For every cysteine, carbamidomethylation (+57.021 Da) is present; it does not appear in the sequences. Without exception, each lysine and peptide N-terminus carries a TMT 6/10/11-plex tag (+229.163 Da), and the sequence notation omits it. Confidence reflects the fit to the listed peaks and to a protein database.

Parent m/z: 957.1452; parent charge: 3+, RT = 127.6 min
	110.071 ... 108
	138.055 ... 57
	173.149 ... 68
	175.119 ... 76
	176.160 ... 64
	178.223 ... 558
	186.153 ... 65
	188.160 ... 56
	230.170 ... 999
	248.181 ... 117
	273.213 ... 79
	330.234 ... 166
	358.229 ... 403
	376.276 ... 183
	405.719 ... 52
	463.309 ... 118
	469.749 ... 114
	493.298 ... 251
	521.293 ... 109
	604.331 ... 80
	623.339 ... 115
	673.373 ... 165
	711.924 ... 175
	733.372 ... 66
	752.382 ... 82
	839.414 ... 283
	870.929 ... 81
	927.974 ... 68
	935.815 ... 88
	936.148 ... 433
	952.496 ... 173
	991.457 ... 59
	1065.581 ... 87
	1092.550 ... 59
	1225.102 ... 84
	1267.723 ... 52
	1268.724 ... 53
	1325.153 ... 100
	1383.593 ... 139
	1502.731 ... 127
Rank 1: QYM(ox)EEENYDKIISECSK, 99%
Formula: C115[13C]12H200N25[15N]3O42S2
Intensity explained: 59%
Cleavages seen: 10 of 16
Peak identities: 230.170 is tag ion, 330.234 is a1, 358.229 is b1, 376.276 is y1, 463.309 is y2, 493.298 is a2, 521.293 is b2, 604.331 is b3-CH4SO, 623.339 is y3, 711.924 is y8^2, 733.372 is b4-CH4SO, 752.382 is y4, 839.414 is y5, 935.815 is prec-CH4SO^3, 952.496 is y6, 991.457 is b6-CH4SO, 1065.581 is y7, 1092.550 is y14-H2O^2, 1383.593 is b9-CH4SO

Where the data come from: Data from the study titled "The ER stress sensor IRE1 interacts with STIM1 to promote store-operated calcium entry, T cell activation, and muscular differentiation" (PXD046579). The biological material was derived from Mus musculus. Sample details: strain: mouse embryonic fibroblasts; material: cells; medium: 25 mM glucose medium; extract: Fe-NTA phosphopeptide enrichment; mixed genotypes: IRE1 knockout and IRE1 knockout with IRE1-HA re-expression. Digestion: trypsin. How were the spectra acquired? On Orbitrap Fusion Lumos, using HCD.